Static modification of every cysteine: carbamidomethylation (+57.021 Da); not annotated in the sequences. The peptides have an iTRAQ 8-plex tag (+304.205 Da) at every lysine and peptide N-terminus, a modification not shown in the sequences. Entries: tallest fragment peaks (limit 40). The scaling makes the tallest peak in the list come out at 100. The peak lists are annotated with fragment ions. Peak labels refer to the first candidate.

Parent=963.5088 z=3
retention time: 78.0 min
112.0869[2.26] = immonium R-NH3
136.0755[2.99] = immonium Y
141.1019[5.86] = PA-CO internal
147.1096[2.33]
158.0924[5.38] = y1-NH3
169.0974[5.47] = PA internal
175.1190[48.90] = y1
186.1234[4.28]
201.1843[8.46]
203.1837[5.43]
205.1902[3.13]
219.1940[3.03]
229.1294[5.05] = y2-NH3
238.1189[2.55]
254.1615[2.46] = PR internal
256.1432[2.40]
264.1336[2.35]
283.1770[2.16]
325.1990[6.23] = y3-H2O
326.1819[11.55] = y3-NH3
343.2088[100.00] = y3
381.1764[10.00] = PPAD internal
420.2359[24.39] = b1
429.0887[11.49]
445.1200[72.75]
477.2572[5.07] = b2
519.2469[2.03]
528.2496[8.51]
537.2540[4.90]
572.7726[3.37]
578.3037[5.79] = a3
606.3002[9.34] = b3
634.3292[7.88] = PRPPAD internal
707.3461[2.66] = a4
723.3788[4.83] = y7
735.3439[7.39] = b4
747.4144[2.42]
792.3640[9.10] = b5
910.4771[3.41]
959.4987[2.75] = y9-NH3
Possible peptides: {"DGEEGPTTALTFLYLPRPPADPAR": 0.90}
Modifications: only the fixed ones; Molecular formula: C123[13C]7H202N33[15N]O40; Calculated monoisotopic mass: 2887.5023 Da; Mass error: +0.8 ppm; Share of listed intensity explained: 66%; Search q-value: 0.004; From protein: Solute carrier family 12 member 9 (Slc12a9, Q66HR0); Residues: 859-882; Stretches of unproven order: P6-R17, P18-D21, P22-A23

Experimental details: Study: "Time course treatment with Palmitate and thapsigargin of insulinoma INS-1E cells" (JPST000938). Sample source (organism): Rattus rattus. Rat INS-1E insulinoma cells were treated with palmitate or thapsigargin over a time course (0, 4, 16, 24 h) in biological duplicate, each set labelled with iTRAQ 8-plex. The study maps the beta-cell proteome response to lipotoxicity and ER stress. Sample conditions: material: INS-1E insulinoma cells; strain: INS-1E. The digesting enzyme was trypsin. The mass spectrometer used was LTQ Orbitrap Velos, with HCD as the fragmentation method.